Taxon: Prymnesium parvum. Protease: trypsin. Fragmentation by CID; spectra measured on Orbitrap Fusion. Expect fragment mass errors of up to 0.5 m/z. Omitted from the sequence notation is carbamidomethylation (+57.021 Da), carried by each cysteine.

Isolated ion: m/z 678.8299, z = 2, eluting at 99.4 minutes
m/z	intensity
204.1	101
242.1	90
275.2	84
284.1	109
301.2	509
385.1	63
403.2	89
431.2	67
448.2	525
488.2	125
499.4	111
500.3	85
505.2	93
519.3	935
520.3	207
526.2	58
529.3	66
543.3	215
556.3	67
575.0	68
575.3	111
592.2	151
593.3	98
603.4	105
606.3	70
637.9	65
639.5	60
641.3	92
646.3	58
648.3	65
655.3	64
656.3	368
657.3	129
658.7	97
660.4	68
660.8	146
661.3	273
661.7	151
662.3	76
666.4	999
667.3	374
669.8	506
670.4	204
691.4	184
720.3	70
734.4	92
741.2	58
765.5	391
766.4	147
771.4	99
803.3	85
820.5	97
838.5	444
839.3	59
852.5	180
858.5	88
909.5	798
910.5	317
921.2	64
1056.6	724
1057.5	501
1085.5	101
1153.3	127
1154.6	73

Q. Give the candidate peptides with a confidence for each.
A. NGEFGSVFPFAGK (confident, 99%)

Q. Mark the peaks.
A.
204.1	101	y2
242.1	90	unassigned
275.2	84	y3
284.1	109	b3-NH3
301.2	509	b3
385.1	63	unassigned
403.2	89	unassigned
431.2	67	b4-NH3
448.2	525	b4
488.2	125	b5-NH3
499.4	111	unassigned
500.3	85	unassigned
505.2	93	b5
519.3	935	y5
520.3	207	y5 isotope
526.2	58	unassigned
529.3	66	unassigned
543.3	215	unassigned
556.3	67	unassigned
575.0	68	unassigned
575.3	111	unassigned
592.2	151	b6
593.3	98	unassigned
603.4	105	unassigned
606.3	70	unassigned
637.9	65	unassigned
639.5	60	unassigned
641.3	92	unassigned
646.3	58	unassigned
648.3	65	unassigned
655.3	64	unassigned
656.3	368	unassigned
657.3	129	unassigned
658.7	97	unassigned
660.4	68	unassigned
660.8	146	unassigned
661.3	273	unassigned
661.7	151	unassigned
662.3	76	unassigned
666.4	999	y6
667.3	374	y6 isotope
669.8	506	precursor-H2O 2+
670.4	204	unassigned
691.4	184	b7
720.3	70	unassigned
734.4	92	unassigned
741.2	58	unassigned
765.5	391	y7
766.4	147	y7 isotope
771.4	99	unassigned
803.3	85	unassigned
820.5	97	b8-H2O
838.5	444	b8
839.3	59	unassigned
852.5	180	y8
858.5	88	unassigned
909.5	798	y9
910.5	317	y9 isotope
921.2	64	unassigned
1056.6	724	y10
1057.5	501	y10 isotope
1085.5	101	unassigned
1153.3	127	unassigned
1154.6	73	unassigned

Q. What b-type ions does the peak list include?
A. b3, b4, b5, b6, b7 and b8.

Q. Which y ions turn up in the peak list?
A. y2, y3, y5, y6, y7, y8, y9 and y10.